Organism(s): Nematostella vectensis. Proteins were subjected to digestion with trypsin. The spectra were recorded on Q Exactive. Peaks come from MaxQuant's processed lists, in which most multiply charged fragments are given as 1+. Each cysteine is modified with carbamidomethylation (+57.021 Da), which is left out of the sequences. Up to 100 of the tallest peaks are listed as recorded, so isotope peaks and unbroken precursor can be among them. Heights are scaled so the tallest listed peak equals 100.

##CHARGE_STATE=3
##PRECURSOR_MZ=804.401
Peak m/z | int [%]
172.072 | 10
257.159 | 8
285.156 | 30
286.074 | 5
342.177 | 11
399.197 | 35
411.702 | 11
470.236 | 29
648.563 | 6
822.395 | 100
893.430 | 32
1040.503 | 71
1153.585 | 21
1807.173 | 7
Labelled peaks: 822.395 y8, 411.702 y8^2, 893.430 y9, 1040.503 y10, 1153.585 y11, 172.072 b2, 285.156 b3, 342.177 b4, 399.197 b5, 470.236 b6, 257.159 a3
Candidate: [Carbamyl]-AGLGGALSGEGPFTIFAPTDGAFSK [toss-up]
Neutral mass: 2410.181 Da